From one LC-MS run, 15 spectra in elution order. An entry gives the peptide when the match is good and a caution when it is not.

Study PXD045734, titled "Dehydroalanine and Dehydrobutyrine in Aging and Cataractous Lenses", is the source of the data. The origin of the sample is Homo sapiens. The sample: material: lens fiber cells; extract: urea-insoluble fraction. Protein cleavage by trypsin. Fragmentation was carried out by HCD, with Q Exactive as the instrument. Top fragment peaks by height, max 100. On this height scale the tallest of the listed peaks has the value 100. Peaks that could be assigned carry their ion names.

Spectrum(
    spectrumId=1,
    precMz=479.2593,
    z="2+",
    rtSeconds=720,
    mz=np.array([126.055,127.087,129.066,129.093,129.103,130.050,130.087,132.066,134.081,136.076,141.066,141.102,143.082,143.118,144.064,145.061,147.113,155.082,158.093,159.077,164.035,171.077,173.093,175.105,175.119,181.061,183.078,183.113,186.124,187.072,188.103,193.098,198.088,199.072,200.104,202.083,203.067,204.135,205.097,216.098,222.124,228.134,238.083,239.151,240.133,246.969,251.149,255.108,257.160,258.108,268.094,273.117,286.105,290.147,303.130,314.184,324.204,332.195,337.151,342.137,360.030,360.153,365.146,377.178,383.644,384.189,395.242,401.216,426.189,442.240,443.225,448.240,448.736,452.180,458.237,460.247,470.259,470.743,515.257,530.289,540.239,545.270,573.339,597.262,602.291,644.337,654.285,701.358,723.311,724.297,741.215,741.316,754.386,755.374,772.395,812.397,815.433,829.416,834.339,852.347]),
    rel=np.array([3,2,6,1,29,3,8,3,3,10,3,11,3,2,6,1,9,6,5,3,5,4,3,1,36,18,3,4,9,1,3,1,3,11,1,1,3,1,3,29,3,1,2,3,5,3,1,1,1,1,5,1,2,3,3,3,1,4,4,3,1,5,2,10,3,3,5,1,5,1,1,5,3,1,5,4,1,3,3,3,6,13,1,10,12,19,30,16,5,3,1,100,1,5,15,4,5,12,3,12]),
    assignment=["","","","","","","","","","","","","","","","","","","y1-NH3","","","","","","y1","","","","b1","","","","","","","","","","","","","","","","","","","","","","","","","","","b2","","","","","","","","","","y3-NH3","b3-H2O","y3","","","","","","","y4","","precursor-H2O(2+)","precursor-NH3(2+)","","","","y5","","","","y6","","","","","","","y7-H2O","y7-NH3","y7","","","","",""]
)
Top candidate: [+57.0215]-KQVSGPER [possible, 50%] / K[+57.0215]QVSGPER [unlikely, 15%] / KQVSGPE[+57.0215]R [unlikely, 5%]

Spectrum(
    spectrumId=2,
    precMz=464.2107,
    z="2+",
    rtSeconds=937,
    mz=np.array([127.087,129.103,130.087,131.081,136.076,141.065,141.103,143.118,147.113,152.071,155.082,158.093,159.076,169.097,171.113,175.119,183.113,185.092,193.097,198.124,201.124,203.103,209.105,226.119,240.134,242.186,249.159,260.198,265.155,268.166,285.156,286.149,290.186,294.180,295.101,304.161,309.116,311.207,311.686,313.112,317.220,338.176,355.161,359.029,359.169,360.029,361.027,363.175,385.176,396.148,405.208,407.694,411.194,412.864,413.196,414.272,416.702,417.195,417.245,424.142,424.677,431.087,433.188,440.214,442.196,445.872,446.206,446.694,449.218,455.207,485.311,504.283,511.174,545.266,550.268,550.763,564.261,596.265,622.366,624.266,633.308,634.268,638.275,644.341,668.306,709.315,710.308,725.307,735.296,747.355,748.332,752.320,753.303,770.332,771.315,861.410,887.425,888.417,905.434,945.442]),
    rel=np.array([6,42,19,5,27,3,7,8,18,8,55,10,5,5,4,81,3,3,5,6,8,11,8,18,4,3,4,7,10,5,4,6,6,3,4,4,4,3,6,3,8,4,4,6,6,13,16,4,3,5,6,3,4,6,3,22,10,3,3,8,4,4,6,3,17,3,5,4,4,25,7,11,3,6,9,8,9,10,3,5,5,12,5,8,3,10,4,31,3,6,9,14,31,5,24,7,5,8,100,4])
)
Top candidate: no peptide assigned

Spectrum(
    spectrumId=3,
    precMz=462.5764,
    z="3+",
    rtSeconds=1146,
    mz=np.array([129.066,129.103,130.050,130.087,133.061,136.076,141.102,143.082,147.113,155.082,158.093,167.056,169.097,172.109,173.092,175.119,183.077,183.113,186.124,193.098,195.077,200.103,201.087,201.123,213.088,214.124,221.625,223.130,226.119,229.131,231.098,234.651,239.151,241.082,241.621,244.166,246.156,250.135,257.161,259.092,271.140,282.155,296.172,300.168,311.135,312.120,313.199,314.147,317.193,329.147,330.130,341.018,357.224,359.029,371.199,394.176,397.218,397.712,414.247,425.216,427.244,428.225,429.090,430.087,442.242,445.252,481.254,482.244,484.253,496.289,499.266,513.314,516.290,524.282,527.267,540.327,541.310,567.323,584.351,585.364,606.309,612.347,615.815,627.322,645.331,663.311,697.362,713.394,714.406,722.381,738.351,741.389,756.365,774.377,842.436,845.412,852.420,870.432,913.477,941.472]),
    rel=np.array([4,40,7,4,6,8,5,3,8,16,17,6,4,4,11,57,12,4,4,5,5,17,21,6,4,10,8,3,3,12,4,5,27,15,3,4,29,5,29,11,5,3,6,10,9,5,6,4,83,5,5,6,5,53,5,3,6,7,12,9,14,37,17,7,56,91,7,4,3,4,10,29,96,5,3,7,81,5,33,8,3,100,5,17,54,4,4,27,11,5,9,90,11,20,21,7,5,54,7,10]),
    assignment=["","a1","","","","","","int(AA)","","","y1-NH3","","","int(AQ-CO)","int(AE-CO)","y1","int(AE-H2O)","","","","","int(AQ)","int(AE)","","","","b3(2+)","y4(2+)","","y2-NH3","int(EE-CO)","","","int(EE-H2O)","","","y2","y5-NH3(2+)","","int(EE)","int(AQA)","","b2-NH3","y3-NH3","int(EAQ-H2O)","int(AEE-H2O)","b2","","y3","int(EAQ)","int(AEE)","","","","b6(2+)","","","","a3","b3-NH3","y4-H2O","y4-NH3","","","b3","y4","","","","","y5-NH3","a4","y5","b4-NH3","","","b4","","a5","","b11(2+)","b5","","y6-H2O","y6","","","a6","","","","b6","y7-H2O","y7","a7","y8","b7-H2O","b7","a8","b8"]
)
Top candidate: [+57.0215]-VREVAEEAQAAR [likely, 75%]

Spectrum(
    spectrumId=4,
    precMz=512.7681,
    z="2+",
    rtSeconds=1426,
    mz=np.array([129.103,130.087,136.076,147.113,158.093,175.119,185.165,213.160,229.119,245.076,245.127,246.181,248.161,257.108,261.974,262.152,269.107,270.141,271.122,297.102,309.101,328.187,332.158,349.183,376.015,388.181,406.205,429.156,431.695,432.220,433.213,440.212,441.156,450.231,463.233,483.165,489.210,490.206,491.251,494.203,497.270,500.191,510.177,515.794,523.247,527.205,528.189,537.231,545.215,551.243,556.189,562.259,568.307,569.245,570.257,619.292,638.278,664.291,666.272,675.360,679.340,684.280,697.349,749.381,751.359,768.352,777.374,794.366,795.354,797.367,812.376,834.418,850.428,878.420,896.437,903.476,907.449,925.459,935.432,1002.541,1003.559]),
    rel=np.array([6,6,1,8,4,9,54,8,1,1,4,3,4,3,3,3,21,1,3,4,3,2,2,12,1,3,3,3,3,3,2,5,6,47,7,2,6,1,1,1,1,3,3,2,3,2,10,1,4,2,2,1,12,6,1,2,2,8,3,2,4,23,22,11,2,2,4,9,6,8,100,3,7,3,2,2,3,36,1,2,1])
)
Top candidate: unidentified

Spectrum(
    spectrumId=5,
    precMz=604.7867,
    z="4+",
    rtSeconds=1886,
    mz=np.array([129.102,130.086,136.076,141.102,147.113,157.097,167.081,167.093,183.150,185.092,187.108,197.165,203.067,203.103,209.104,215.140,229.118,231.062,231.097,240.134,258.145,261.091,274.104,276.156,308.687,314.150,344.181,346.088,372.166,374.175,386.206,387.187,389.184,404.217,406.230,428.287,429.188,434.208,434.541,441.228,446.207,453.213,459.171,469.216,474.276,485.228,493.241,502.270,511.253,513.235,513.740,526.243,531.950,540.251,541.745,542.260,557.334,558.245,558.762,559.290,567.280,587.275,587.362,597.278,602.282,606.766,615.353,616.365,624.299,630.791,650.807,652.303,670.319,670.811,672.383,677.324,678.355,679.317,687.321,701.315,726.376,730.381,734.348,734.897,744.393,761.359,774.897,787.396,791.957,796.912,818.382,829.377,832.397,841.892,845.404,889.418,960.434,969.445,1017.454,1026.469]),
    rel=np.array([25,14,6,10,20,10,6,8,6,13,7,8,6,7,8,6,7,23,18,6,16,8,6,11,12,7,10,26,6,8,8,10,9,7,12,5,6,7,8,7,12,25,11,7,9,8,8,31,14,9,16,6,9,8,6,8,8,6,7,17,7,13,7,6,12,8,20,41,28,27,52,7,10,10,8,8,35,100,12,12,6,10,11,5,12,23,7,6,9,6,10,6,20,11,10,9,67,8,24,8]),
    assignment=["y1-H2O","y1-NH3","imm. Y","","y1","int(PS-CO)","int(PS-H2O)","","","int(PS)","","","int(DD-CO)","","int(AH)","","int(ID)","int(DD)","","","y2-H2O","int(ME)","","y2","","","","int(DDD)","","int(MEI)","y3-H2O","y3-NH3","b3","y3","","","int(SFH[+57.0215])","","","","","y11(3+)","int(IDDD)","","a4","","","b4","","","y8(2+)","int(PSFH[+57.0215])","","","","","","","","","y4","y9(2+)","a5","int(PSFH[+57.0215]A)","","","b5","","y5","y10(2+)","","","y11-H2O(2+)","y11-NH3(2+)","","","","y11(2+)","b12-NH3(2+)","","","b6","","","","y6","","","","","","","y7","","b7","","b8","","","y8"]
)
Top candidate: KMEIIDDDVPSFH[+57.0215]AHGYQEK [likely, 65%] / KMEIIDDDVPSFHAH[+57.0215]GYQEK [unlikely, 5%]

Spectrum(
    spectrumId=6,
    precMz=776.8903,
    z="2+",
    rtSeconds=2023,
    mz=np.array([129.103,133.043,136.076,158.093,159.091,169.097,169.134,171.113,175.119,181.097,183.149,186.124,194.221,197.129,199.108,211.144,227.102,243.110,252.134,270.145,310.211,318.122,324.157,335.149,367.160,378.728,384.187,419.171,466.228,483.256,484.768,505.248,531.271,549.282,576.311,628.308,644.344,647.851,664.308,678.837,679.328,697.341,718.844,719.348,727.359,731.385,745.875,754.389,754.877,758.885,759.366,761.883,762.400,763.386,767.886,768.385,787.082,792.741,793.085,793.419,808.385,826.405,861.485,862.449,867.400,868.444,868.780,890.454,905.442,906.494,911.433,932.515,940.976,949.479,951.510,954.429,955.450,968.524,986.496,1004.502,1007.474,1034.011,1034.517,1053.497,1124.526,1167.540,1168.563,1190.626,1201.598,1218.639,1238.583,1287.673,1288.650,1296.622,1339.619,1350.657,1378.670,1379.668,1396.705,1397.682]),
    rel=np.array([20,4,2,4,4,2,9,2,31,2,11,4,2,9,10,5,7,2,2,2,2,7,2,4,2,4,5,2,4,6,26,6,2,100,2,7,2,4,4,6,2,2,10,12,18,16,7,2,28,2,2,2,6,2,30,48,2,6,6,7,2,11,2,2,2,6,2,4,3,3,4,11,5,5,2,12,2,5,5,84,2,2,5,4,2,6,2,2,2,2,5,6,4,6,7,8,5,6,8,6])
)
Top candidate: unassigned

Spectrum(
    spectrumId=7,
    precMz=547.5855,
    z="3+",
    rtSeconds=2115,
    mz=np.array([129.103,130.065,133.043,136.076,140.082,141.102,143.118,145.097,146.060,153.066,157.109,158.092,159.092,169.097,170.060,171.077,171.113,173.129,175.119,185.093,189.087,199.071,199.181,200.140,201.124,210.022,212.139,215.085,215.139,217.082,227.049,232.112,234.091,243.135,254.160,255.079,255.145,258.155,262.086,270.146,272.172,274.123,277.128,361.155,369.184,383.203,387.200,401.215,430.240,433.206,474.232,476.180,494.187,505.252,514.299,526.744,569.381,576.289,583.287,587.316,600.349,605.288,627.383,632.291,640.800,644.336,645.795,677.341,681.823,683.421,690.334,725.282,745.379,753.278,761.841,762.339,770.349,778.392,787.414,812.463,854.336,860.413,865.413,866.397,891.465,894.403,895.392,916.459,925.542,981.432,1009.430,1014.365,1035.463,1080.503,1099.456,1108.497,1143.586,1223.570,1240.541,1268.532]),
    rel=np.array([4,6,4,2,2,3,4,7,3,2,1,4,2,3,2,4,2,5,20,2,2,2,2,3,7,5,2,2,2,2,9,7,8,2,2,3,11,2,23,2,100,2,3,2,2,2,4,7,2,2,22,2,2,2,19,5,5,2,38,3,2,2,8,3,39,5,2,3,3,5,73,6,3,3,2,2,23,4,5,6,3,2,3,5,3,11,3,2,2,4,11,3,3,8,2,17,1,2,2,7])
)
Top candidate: none found

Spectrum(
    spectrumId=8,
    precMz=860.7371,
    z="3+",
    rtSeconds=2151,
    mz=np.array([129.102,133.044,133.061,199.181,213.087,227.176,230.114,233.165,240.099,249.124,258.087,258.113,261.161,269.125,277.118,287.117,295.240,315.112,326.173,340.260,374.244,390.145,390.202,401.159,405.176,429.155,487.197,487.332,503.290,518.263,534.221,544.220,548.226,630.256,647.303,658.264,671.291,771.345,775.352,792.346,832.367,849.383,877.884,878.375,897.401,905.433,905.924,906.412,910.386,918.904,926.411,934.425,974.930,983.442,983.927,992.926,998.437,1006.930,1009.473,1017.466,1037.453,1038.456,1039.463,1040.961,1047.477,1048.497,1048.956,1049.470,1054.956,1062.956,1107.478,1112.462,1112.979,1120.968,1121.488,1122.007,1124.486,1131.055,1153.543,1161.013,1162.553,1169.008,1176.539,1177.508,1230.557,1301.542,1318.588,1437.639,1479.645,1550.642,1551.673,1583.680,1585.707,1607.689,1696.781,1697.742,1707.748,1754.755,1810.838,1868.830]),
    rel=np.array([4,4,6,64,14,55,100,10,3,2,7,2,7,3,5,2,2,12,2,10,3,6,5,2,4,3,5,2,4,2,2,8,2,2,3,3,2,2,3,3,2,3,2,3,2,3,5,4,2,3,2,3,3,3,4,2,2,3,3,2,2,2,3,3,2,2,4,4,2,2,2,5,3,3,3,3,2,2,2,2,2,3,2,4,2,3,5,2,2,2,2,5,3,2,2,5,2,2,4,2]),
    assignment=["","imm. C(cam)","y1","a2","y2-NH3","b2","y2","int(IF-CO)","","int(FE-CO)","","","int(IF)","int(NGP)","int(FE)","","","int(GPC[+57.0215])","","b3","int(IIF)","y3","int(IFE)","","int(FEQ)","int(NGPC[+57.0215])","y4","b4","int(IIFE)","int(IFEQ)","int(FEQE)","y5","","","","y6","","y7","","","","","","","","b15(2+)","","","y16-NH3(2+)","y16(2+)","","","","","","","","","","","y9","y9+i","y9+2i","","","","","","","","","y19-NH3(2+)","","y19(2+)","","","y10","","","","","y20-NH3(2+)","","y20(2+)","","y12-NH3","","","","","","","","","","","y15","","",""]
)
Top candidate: IIIFEQENFQGHSHELNGPC[+57.0215]PN [confident, 99%]
Precursor error: +1.2 ppm

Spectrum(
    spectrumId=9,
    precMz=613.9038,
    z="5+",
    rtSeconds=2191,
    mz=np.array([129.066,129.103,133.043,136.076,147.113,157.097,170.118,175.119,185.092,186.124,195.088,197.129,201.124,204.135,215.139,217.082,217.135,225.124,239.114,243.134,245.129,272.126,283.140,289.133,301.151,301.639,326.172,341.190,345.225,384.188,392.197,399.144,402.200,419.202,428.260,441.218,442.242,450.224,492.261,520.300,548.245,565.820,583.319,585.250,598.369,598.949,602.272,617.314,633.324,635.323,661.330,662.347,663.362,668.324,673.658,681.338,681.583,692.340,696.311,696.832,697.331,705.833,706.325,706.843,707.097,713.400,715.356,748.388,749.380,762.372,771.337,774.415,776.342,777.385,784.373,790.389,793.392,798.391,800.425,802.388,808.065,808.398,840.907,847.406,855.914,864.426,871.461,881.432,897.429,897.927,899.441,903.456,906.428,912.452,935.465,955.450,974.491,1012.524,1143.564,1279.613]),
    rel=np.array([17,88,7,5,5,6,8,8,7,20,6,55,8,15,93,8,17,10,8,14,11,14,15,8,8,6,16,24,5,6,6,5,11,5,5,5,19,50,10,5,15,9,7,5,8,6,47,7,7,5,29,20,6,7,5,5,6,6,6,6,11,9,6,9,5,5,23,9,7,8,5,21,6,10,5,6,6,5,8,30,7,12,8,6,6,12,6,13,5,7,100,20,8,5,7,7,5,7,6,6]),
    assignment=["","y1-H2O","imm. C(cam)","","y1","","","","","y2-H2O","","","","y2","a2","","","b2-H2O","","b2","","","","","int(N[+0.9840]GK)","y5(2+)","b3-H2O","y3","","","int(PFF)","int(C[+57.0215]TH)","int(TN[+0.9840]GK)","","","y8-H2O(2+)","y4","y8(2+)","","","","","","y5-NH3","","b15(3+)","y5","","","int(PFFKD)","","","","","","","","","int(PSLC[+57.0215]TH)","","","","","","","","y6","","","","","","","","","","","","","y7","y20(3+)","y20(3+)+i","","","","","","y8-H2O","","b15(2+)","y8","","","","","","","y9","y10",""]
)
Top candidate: EITN[+0.9840]GKPFFKDINEC[+57.0215]KMIPSLC[+57.0215]THGK [likely, 80%] / EITNGKPFFKDIN[+0.9840]EC[+57.0215]KMIPSLC[+57.0215]THGK [unlikely, 15%]

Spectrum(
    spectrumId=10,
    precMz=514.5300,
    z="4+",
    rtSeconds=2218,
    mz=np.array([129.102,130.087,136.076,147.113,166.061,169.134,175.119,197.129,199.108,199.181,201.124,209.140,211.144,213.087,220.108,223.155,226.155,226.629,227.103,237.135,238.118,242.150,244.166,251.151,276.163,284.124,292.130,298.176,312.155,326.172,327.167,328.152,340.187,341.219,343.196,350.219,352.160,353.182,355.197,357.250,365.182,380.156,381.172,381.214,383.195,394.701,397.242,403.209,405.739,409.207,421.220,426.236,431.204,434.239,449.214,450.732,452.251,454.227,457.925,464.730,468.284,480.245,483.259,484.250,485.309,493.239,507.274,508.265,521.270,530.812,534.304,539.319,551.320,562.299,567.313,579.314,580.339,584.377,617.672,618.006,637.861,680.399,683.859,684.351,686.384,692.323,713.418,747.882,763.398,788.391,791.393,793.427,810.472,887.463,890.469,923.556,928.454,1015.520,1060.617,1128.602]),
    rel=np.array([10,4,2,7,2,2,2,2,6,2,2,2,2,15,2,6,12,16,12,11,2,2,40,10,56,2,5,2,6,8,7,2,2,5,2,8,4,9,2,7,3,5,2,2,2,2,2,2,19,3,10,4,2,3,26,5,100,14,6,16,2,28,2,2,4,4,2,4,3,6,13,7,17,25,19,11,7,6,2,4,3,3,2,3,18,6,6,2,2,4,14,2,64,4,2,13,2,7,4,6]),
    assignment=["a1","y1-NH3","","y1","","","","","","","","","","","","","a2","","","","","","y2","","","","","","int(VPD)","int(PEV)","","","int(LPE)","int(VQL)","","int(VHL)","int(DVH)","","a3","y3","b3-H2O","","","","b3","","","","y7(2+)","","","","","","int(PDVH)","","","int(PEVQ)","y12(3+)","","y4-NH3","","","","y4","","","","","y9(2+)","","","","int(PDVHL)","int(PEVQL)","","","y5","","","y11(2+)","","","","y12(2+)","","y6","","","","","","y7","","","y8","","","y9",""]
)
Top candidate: [+57.0215]-VPEMAVPDVHLPEVQLPK [possible, 50%] / VPE[+57.0215]MAVPDVHLPEVQLPK [unlikely, 15%]

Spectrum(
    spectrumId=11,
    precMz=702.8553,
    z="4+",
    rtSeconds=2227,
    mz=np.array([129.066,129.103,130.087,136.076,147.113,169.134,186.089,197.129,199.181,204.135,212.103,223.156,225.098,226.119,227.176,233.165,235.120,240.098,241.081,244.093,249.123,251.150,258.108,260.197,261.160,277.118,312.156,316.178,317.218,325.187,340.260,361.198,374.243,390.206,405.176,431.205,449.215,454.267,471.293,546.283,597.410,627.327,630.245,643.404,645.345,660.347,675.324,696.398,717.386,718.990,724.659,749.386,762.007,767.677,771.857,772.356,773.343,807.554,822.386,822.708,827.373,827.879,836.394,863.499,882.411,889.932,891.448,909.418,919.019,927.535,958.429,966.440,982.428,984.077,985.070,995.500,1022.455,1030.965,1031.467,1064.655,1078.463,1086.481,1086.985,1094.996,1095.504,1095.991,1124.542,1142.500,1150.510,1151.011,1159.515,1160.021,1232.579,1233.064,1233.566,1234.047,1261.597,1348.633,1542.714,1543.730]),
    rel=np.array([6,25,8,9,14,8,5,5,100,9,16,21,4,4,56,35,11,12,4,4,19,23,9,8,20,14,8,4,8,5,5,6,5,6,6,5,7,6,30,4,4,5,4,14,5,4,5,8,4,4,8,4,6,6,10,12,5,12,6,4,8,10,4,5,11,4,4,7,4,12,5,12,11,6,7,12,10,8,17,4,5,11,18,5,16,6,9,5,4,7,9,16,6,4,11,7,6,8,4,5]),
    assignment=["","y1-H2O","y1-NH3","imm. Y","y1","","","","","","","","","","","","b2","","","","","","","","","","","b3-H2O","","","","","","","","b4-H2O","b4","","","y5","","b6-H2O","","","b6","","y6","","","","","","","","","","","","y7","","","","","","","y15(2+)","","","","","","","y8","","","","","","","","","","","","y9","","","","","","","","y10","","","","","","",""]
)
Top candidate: HPVDPVKANAAAYLQHLC[+57.0215]FENEGVK at M+1 [probable, 90%]

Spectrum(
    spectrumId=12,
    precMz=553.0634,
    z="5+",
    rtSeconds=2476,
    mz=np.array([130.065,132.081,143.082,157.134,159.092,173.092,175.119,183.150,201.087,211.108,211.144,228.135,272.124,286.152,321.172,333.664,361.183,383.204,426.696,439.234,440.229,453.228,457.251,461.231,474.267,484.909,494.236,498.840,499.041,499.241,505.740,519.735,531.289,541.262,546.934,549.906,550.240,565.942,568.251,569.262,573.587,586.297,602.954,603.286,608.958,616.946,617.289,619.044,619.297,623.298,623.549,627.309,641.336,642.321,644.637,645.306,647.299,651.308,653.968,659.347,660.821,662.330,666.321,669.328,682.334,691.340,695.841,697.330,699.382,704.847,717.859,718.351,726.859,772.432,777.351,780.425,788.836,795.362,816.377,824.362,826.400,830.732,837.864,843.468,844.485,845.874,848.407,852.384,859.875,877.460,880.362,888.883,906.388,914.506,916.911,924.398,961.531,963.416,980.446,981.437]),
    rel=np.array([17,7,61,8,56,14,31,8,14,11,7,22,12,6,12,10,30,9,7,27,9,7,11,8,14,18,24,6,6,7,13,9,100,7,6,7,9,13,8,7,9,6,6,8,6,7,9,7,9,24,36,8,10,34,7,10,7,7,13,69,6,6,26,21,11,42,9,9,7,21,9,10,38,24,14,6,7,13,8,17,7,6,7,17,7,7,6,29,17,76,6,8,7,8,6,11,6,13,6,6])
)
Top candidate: not identified

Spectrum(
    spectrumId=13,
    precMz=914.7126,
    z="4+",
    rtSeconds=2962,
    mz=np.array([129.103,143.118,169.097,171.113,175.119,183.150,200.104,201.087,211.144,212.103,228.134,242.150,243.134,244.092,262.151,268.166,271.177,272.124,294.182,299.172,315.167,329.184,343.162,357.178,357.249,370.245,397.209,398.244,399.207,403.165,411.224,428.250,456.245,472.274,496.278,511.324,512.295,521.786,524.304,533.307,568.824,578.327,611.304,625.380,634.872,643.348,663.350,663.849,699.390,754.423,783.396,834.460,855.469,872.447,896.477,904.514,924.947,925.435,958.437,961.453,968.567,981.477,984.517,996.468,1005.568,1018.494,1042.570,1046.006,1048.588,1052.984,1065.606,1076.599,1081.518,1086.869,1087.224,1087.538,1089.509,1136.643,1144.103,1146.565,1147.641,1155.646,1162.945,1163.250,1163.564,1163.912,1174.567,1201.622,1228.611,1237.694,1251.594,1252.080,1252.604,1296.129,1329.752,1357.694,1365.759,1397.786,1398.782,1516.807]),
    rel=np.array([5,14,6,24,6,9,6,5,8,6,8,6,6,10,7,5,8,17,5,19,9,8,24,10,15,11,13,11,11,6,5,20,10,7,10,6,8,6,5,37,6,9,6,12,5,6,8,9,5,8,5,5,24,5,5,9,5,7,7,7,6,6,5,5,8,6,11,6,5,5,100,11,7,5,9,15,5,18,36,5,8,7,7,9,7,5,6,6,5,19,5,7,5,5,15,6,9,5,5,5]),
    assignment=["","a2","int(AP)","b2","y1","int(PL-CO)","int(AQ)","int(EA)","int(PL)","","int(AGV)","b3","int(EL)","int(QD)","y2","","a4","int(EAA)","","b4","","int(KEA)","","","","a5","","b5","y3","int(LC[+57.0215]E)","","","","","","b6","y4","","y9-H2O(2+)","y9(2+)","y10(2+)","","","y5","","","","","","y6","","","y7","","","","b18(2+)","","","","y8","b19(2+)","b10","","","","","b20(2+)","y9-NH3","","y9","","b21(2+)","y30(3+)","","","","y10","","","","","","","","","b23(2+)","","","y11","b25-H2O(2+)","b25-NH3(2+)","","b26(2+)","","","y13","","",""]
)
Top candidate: VAAGVLC[+57.0215]ELAQDKEAAEAIEAEGATAPLTELLHSR with a sodium ion in place of a proton (+21.982 Da) (unlocalised) [probable, 90%]

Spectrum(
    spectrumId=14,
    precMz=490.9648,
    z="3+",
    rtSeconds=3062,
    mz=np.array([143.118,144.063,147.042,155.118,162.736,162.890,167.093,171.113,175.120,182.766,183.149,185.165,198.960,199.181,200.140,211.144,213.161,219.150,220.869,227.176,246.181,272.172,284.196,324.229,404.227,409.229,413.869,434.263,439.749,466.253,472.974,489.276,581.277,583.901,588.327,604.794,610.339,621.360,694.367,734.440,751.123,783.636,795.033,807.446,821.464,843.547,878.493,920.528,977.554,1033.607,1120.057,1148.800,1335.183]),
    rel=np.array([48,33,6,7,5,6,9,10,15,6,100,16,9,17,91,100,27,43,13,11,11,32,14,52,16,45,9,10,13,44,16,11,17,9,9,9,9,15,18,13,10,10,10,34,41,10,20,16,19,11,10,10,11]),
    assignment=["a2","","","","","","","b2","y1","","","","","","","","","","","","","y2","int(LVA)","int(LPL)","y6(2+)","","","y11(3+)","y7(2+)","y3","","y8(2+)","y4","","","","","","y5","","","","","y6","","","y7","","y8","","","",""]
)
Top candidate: GLPLLVALLDH[+57.0215]PR [likely, 65%] / GLPLLVALLD[+57.0215]HPR [unlikely, 10%]

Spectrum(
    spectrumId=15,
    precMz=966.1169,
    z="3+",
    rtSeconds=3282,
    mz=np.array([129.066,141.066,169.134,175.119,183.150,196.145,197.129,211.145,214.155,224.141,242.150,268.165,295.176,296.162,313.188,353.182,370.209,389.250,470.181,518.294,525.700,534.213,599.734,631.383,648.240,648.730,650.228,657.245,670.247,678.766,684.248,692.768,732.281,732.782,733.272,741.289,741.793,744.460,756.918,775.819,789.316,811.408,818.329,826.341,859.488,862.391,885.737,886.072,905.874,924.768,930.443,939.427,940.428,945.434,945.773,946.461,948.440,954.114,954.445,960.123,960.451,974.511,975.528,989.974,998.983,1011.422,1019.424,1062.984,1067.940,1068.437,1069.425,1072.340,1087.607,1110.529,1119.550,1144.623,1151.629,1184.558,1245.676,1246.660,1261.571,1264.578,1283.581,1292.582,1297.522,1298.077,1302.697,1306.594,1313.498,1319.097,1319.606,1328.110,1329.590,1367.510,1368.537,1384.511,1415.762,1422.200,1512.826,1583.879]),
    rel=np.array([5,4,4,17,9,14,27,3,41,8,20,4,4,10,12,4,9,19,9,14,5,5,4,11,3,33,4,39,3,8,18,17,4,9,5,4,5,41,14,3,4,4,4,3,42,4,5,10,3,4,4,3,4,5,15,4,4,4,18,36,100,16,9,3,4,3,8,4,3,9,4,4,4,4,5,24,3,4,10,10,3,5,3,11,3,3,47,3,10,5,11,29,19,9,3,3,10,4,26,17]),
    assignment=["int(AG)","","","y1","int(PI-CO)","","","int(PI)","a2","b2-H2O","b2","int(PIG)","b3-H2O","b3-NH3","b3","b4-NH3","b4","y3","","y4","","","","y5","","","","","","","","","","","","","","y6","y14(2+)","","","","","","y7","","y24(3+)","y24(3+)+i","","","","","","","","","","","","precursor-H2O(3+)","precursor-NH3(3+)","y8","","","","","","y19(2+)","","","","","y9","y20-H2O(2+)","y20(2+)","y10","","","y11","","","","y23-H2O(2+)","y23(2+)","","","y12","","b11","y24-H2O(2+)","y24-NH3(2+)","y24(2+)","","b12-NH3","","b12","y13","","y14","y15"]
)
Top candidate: QLAGC[+57.0215]ELEQMDAPIGTGLDDILETIR, carrying a calcium ion in place of two protons (+37.947 Da) at an undetermined site [probable, 90%]